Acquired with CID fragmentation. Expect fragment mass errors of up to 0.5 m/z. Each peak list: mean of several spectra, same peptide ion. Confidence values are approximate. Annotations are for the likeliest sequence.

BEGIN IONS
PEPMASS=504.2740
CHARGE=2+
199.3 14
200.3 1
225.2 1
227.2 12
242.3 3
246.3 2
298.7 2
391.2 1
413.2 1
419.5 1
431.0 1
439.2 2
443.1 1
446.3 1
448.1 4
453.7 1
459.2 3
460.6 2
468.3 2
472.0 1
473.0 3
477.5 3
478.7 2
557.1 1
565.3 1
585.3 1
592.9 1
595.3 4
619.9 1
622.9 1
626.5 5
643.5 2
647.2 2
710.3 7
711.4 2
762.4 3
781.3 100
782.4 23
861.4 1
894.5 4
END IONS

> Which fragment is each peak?
y5 at 595.3; y6 +D at 710.3; y7 +A at 781.3; y8 +I at 894.5; b2 +II at 227.2; b7 at 762.4; a2 at 199.3; y6 M+1 at 711.4; y7 M+1 at 782.4

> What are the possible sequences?
IIADFSDVK (prob. 0.99)